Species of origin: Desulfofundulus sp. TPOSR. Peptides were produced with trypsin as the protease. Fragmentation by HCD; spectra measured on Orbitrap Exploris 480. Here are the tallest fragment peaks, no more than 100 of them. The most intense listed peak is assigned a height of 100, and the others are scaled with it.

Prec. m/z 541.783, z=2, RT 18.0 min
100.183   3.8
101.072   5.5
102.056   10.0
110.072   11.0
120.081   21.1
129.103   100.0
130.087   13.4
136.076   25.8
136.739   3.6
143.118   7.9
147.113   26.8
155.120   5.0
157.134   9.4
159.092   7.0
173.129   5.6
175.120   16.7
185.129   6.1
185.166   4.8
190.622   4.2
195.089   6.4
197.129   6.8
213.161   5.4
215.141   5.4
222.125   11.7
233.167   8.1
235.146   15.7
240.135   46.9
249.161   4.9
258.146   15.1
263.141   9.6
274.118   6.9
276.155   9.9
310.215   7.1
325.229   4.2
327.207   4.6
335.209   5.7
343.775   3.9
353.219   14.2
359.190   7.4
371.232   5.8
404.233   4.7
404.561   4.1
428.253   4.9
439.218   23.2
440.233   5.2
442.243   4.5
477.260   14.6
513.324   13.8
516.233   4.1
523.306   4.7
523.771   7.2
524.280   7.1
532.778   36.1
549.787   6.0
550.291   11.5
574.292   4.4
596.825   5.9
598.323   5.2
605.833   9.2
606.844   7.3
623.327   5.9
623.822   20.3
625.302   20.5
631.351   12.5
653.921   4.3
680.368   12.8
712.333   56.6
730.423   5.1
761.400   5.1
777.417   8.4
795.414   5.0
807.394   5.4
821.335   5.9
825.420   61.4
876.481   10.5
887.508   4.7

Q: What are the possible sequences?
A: {"EKLSWYEK": "99%"}

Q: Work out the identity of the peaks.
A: 129.103 -> y1-H2O | 825.420 -> y6 | 712.333 -> y5 | 240.135 -> b2-H2O | 532.778 -> precursor-H2O^2+ | 147.113 -> y1 | 136.076 -> imm Y | 439.218 -> y3 | 625.302 -> y4 | 258.146 -> b2 | 477.260 -> y7^2+ | 353.219 -> b3-H2O | 130.087 -> y1-NH3 | 102.056 -> a1 | 276.155 -> y2 | 159.092 -> imm W | 274.118 -> int SW | 371.232 -> b3 | 807.394 -> b6

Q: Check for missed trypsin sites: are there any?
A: 1 (after K2).

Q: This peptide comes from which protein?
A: uroporphyrinogen-III C-methyltransferase (SAMN02745219_03068, A0A1M6L736, Desulfofundulus thermosubterraneus), residues 242 to 249.

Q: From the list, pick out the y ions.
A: y1, y2, y3, y4, y5, y6 and y7.

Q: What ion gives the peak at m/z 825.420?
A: The peak at m/z 825.420 is the ion y6, which here means the last 6 residues (LSWYEK), charge 1+.